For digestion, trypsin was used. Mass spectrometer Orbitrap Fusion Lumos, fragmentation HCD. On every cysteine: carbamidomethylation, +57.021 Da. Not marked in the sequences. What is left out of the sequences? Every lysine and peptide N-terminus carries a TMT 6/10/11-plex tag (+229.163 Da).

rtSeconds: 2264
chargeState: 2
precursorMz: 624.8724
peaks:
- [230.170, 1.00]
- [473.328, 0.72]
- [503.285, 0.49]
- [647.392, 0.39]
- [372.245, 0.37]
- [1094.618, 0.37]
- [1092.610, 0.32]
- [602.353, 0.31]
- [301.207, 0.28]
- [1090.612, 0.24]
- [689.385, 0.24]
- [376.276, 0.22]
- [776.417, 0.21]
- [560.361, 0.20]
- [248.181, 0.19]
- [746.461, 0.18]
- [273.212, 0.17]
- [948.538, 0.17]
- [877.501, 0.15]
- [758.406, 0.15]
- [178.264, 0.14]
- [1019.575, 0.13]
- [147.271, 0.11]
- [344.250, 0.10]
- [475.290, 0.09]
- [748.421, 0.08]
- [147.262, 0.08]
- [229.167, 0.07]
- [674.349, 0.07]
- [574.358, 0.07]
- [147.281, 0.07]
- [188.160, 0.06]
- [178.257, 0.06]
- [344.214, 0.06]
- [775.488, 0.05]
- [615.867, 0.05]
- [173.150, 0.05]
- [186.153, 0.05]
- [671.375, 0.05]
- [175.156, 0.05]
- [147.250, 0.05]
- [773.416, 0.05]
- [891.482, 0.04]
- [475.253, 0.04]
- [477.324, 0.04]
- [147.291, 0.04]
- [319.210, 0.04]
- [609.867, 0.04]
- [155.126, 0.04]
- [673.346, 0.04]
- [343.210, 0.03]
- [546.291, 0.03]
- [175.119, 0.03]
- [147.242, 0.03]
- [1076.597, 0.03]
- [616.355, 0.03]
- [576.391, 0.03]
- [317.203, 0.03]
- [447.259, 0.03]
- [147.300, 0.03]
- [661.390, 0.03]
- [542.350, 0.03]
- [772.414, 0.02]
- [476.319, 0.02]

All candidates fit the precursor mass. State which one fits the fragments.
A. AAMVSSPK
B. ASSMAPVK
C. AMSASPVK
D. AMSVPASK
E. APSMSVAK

Selected: A, AAMVSSPK. Totals of matched b and y ions: 13 for A, 3 for B, 3 for C, 3 for D and 3 for E.

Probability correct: 99%
Annotated peaks:
ion	m/z
whole tag	230.170
y(2)	473.328
b(3)	503.285
y(4)	647.392
b(2)	372.245
b(4)	602.353
b(1)	301.207
b(5)	689.385
y(1)	376.276
b(6)	776.417
y(3)	560.361
y(5)	746.461
a(1)	273.212
y(7)	948.538
y(6)	877.501
b(6)-H2O	758.406
a(2)	344.250
a(3)	475.290
a(6)	748.421
a(4)	574.358
precursor-H2O^2	615.867
b(5)-H2O	671.375
precursor-NH3^2	616.355
a(5)	661.390
y(3)-H2O	542.350